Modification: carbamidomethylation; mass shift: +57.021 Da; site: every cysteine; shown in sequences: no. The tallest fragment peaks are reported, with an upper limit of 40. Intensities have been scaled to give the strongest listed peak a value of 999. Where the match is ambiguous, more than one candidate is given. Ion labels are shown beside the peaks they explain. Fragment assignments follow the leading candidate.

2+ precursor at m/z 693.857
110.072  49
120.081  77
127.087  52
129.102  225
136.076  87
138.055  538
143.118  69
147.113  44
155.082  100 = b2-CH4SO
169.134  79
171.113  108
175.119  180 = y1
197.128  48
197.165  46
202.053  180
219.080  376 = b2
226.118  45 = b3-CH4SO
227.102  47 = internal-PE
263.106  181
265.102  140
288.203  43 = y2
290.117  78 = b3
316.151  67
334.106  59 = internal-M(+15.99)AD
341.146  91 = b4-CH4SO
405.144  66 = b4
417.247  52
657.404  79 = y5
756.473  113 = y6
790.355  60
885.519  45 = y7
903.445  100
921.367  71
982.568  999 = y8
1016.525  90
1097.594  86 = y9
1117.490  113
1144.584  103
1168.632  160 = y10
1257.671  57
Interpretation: AM(+15.99)ADPEVQQILR, probability 99%
Molecular formula: C58H99N17O20S
Calculated mass: 1385.6973 Da
Share of listed intensity explained: 49%
Cleavages seen: 8 of 11
Observed mass: 1385.699 Da

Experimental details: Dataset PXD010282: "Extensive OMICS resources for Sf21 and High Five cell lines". The study covers Spodoptera frugiperda and Trichoplusia ni. The sample: strain: Sf21; material: cells; extract: tryptic peptides, high pH reversed-phase prefractionated; method: MaxQuant Andromeda peak list, HCD FTMS. enzyme=trypsin. Fragments with a clear isotope pattern were recalculated as singly charged ions.